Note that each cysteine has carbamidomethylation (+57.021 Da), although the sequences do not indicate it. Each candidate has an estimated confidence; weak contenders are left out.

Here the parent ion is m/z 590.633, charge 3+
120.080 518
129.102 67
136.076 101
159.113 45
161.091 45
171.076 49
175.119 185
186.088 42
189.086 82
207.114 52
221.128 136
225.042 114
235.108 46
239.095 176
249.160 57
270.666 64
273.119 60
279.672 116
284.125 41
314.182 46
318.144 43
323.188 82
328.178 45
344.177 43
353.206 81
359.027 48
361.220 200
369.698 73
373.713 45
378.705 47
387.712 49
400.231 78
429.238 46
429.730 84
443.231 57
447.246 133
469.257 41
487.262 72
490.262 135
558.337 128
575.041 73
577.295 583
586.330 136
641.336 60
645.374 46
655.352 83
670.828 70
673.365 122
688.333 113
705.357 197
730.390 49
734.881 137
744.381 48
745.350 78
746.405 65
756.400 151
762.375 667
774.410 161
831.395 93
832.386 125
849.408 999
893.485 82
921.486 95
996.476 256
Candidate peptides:
* RKDSVSTFSGQSESVR (firm)
Calculated mass: 1768.8704 Da
Share of listed intensity explained: 73%
Bond coverage: 12 of 15
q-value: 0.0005
Ions assigned: 120.080 -> F immonium | 161.091 -> internal ST-CO | 171.076 -> internal ST-H2O | 175.119 -> y1 | 186.088 -> internal GQ | 189.086 -> internal ST | 207.114 -> internal FS-CO | 235.108 -> internal FS | 273.119 -> internal SGQ | 328.178 -> b6-H2O^2 | 344.177 -> y6-H2O^2 | 361.220 -> y3 | 378.705 -> b7-H2O^2 | 387.712 -> b7^2 | 400.231 -> b3 | 469.257 -> b4-H2O | 487.262 -> b4 | 490.262 -> y4 | 558.337 -> a5 | 577.295 -> y5 | 586.330 -> b5 | 655.352 -> b6-H2O | 673.365 -> b6 | 688.333 -> y6-NH3 | 705.357 -> y6 | 745.350 -> y7-NH3 | 756.400 -> b7-H2O | 762.375 -> y7 | 774.410 -> b7 | 831.395 -> y8-H2O | 832.386 -> y8-NH3 | 849.408 -> y8 | 893.485 -> a8 | 921.486 -> b8 | 996.476 -> y9

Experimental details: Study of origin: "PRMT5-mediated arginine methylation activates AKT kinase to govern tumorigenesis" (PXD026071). organism=Homo sapiens. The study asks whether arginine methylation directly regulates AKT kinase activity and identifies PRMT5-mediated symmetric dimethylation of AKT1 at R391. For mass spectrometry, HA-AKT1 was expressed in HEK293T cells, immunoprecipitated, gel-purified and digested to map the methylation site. The sample: strain: HEK293T; material: cells; genotype: HA-AKT1 overexpression; time: 48 h post transfection; extract: HA immunoprecipitation, AKT1 gel band. Protein cleavage by trypsin. Fragmentation was carried out by HCD, with Orbitrap Fusion Lumos as the instrument.